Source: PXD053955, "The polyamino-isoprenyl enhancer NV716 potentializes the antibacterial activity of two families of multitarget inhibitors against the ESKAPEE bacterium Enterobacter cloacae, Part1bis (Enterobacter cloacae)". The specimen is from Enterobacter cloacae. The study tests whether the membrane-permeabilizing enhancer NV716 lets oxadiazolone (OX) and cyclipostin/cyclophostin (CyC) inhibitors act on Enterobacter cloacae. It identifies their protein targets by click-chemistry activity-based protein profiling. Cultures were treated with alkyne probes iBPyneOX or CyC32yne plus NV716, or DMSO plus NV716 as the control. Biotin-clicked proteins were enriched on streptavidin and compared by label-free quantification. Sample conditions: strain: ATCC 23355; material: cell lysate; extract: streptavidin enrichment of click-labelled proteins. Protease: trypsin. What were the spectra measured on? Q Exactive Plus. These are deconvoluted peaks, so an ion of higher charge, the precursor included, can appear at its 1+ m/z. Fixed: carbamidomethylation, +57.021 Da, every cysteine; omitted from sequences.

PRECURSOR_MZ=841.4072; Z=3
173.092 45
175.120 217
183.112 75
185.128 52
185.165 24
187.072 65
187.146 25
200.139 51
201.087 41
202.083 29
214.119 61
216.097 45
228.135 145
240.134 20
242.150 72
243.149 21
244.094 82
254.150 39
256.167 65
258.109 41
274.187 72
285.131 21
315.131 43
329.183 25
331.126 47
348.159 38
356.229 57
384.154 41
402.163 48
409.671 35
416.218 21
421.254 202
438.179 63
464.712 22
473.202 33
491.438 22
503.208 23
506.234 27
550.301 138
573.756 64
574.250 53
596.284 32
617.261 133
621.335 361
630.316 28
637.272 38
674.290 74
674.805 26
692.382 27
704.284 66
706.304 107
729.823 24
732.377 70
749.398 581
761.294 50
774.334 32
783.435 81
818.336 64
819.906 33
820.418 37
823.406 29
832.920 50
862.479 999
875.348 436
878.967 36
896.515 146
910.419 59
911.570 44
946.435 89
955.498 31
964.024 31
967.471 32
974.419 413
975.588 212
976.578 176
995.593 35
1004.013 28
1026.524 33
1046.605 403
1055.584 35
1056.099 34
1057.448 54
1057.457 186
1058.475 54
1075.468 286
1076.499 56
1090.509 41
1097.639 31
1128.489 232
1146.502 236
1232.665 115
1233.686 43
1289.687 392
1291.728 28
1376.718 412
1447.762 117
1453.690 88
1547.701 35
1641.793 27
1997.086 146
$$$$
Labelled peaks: 175.120 [y1] | 274.187 [y2] | 421.254 [y3] | 550.301 [y4] | 621.335 [y5] | 749.398 [y6] | 862.479 [y7] | 1046.605 [y9] | 1232.665 [y11] | 1289.687 [y12] | 1376.718 [y13] | 1447.762 [y14] | 285.131 [b2] | 617.261 [b5] | 704.284 [b6] | 818.336 [b8] | 409.671 [b8^2] | 875.348 [b9] | 438.179 [b9^2] | 974.419 [b10] | 1075.468 [b11] | 1146.502 [b12] | 573.756 [b12^2] | 674.290 [b15^2] | 774.334 [b17^2] | 732.377 [y6-17] | 910.419 [b10-64] | 1057.448 [b11-18] | 1128.489 [b12-18] | 637.272 [b14-17^2] | 173.092 [internal TA] | 185.128 [internal AI] | 187.072 [internal GE] | 201.087 [internal EA] | 202.083 [internal SGG] | 214.119 [internal GGV] | 216.097 [internal ASG] | 242.150 [internal LQ] | 244.094 [internal GGE] | 258.109 [internal GEA] | 315.131 [internal GGEA] | 329.183 [internal GVTA] | 331.126 [internal SGGE] | 348.159 [internal AEF]
Possible sequences:
#1 HFM(ox)NASGGGVTASGGEAILQAEFVR (99%)
Elemental formula: C108H168N32O36S
Mass error: -0.9 ppm
Explained intensity: 70%
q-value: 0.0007
Neutral mass: 2521.200 Da
Order not shown by the fragments: H1-F2, M3-A5